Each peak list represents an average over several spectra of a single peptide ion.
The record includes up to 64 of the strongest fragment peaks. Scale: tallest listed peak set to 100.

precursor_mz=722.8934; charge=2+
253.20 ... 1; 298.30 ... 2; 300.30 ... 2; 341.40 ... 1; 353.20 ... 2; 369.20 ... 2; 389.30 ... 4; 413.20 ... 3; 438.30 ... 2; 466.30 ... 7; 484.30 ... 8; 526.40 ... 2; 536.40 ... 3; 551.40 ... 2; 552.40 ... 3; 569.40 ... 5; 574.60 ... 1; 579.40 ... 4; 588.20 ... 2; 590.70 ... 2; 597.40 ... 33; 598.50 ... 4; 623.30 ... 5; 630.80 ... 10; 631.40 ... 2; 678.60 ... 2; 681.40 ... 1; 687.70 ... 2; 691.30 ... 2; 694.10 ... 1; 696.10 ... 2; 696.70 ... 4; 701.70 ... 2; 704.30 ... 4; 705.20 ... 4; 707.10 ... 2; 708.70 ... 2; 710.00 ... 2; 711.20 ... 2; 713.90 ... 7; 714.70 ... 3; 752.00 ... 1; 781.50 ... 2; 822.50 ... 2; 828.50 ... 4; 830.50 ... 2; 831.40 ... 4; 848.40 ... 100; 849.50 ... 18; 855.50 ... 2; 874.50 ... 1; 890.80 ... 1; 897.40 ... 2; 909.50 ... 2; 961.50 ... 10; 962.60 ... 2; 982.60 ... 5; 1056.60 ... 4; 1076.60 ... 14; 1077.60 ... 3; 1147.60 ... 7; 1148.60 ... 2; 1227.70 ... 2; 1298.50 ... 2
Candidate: ALLADIPQSFGNAK (99%)
PTMs: none | Calculated mass: 1443.7722 Da | Matched intensity: 75% | Protein: eIF-2-alpha kinase activator gcn1 (gcn1, Q10105) | Protein positions: 2509-2522 | Species: Schizosaccharomyces pombe | Order taken from the database: A1-L2, P7-Q8, G11-N12, A13-K14
Fragment matches: 389.30: y4, 536.40: y5, 623.30: y6, 848.40: y8, 961.50: y9, 1076.60: y10, 1147.60: y11, 630.80: y12^2+, 484.30: b5, 597.40: b6, 822.50: b8, 909.50: b9, 1056.60: b10, 1227.70: b12, 831.40: y8-NH3, 466.30: b5-H2O, 579.40: b6-H2O, 569.40: a6, 713.90: prec-H2O^2+, 598.50: b6 M+1, 849.50: y8 M+1, 962.60: y9 M+1, 1077.60: y10 M+1, 1148.60: y11 M+1

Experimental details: The sample comes from Schizosaccharomyces pombe. Which fragmentation method? CID. The fragment scans are low resolution (about ±0.5 m/z).